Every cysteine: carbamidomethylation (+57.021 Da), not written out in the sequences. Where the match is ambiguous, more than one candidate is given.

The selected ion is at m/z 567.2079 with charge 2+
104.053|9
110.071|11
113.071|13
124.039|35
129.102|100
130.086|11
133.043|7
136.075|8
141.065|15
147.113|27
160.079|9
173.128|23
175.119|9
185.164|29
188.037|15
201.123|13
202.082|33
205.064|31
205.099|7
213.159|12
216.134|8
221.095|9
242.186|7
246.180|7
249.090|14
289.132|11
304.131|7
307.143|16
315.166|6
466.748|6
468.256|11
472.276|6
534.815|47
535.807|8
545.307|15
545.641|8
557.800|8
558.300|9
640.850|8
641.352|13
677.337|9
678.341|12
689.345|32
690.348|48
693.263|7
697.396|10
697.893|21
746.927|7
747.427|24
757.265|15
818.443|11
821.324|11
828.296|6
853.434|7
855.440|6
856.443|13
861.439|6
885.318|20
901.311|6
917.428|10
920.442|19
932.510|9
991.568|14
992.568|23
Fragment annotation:
y1 +K: 147.113
y2 +C: 307.143
y6: 757.265
y7 +A: 828.296
y8 +G: 885.318
b2 +M(ox)T: 249.090
y1-H2O: 129.102
y1-NH3: 130.086
y2-H2O: 289.132
y6-CH4SO: 693.263
y8-CH4SO: 821.324
a2: 221.095
M immonium: 104.053
C(cam) immonium: 133.043
Best match: M(ox)TGAGM(ox)MDCK - 45%; M(ox)TGAGMM(ox)DCK - 45%
Same sequence; the site is what is uncertain.
Measured neutral mass: 1132.401 Da

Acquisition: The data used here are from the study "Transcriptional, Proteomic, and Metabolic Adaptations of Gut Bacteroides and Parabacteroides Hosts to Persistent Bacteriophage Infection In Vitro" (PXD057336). The proteins were cleaved with trypsin. Note that the data were acquired on Orbitrap Exploris 480 with HCD fragmentation.